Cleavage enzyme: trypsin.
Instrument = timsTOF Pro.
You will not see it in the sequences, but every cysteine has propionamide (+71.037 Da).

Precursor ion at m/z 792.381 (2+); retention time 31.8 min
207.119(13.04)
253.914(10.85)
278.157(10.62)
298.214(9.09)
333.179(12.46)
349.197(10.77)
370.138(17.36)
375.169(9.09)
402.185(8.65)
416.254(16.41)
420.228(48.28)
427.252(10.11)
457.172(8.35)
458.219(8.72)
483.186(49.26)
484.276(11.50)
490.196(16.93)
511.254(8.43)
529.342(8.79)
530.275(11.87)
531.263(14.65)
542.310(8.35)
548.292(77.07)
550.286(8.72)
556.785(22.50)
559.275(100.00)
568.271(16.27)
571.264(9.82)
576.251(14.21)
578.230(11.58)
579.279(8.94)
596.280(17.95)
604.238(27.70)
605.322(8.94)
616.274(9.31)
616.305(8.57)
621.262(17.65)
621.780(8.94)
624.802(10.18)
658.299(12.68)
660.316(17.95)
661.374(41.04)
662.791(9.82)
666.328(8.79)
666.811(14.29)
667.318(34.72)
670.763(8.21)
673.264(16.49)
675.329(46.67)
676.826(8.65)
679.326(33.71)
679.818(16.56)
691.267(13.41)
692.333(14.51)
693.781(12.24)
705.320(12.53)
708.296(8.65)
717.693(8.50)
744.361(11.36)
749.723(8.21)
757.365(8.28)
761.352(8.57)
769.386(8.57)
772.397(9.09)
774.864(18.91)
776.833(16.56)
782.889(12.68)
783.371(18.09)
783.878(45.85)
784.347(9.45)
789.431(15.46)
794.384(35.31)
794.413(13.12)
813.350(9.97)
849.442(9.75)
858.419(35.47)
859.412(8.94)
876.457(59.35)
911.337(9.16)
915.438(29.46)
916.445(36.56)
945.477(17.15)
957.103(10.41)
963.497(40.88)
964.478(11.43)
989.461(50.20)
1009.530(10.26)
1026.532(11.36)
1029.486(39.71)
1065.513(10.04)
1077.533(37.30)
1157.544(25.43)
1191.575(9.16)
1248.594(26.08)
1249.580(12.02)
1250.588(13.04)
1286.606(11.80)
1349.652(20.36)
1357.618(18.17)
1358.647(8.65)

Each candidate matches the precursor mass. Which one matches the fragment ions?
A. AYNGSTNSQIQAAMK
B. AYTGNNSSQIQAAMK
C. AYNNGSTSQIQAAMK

B, that is, AYTGNNSSQIQAAMK. Ion matches (b and y): 10 for A, 16 for B and 10 for C.

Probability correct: 99%
Fragment annotation: y(2) = 278.157; y(3) = 349.197; y(4) = 420.228; y(5) = 548.292; y(6) = 661.374; y(7) = 789.431; y(8) = 876.457; y(9) = 963.497; y(10) = 1077.533; y(11) = 1191.575; y(12) = 1248.594; y(12)(2+) = 624.802; y(13) = 1349.652; y(13)(2+) = 675.329; b(6) = 621.262; b(7) = 708.296; y(5)-17 = 531.263; y(7)-17 = 772.397; y(9)-18 = 945.477; y(10)-18(2+) = 530.275; y(13)-18(2+) = 666.328; y(13)-17(2+) = 666.811; b(4)-18 = 375.169; b(5)-17 = 490.196; b(6)-17 = 604.238; b(7)-17 = 691.267; p-18(2+) = 783.371; p-17(2+) = 783.878